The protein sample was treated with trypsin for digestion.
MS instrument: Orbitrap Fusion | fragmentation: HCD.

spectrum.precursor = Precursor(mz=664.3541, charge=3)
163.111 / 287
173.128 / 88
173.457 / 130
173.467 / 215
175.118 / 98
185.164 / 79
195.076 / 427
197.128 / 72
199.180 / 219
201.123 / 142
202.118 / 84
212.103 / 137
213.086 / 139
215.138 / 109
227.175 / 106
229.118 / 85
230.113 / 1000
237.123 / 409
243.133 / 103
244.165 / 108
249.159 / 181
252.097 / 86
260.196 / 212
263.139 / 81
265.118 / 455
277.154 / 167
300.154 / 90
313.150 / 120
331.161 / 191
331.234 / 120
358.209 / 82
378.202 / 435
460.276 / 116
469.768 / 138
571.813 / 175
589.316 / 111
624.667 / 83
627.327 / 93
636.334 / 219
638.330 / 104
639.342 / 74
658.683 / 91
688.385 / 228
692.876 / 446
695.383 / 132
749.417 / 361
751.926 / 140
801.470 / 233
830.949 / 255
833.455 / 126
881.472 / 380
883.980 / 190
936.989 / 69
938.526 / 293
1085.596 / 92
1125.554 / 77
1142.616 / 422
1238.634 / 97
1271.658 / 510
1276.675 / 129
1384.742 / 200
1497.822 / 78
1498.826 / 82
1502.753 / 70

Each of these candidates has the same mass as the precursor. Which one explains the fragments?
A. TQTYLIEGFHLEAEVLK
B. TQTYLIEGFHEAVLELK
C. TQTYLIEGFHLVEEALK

TQTYLIEGFHLVEEALK (C). Matches (b and y ions) = 18 for A, 17 for B and 21 for C.

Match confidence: 0.99
Peaks accounted for: [(199.180, "int(LI-CO)"), (201.123, "int(VE-CO)"), (202.118, "a2"), (212.103, "b2-H2O"), (213.086, "b2-NH3"), (215.138, "int(IE-CO)"), (227.175, "int(LI)"), (229.118, "int(VE)"), (230.113, "b2"), (237.123, "int(TY-CO)"), (243.133, "int(IE)"), (249.159, "int(YL-CO)"), (260.196, "y2"), (265.118, "int(TY)"), (277.154, "int(YL)"), (300.154, "int(IEG)"), (313.150, "b3-H2O"), (331.161, "b3"), (331.234, "y3"), (378.202, "int(TYL)"), (460.276, "y4"), (469.768, "y8²⁺"), (571.813, "y10²⁺"), (589.316, "y5"), (627.327, "y11-H2O²⁺"), (636.334, "y11²⁺"), (658.683, "precursor-NH3³⁺"), (688.385, "y6"), (692.876, "y12²⁺"), (749.417, "y13²⁺"), (801.470, "y7"), (830.949, "y14²⁺"), (881.472, "y15²⁺"), (936.989, "y16-NH3²⁺"), (938.526, "y8"), (1085.596, "y9"), (1142.616, "y10"), (1271.658, "y11"), (1384.742, "y12"), (1497.822, "y13"), (1498.826, "y13 13C")]